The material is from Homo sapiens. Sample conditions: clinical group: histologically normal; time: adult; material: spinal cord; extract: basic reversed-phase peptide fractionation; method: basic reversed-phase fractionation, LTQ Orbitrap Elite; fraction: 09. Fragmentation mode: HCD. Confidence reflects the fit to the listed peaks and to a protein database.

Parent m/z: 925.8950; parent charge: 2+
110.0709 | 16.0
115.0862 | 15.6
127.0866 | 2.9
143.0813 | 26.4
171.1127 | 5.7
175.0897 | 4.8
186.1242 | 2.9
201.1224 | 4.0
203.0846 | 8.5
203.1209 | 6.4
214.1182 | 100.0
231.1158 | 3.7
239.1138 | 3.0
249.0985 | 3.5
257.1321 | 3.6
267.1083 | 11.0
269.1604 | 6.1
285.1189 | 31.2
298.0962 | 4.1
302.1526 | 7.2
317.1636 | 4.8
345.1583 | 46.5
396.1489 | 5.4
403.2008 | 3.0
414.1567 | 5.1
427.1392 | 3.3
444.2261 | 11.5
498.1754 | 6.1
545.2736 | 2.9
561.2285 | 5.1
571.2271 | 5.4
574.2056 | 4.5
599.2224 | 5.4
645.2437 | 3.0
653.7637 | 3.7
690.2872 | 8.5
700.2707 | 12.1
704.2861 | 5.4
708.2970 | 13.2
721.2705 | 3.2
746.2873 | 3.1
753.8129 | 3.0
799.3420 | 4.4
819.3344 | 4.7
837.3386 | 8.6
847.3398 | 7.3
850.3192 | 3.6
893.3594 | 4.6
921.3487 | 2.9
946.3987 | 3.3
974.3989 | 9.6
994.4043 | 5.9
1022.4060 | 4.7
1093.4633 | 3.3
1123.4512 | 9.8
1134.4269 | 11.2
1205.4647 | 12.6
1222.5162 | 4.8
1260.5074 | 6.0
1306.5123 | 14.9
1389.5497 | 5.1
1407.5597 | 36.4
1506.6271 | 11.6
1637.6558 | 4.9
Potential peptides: {"[+43.0058]-VAMVTTAC[+57.0215]HEFFEHE": "99%"}
Molecular formula: C80H115N21O26S2 | Taxon: Homo sapiens | Precursor neutral mass: 1849.775 Da | Residues whose order the peaks leave open: H14-E15
What each peak is: H immonium (110.0709); a1 (115.0862); b1 (143.0813); int(AM-CO) (175.0897); a2 (186.1242); int(VT) (201.1224); int(AM) (203.0846); int(MV-CO) (203.1209); b2 (214.1182); int(MV) (231.1158); y2-H2O (267.1083); y2 (285.1189); int(C[+57.0215]H) (298.0962); int(AMV) (302.1526); a3 (317.1636); b3 (345.1583); y3-H2O (396.1489); int(AMVT) (403.2008); y3 (414.1567); int(C[+57.0215]HE) (427.1392); b4 (444.2261); int(AC[+57.0215]HE) (498.1754); b5 (545.2736); y4 (561.2285); int(C[+57.0215]HEF) (574.2056); y10++ (653.7637); y5-H2O (690.2872); y11++ (704.2861); y5 (708.2970); y12++ (753.8129); y13++ (819.3344); y6 (837.3386); y7 (974.3989); y8 (1134.4269); y9 (1205.4647); y10 (1306.5123); y11-H2O (1389.5497); y11 (1407.5597); y12 (1506.6271); y13 (1637.6558)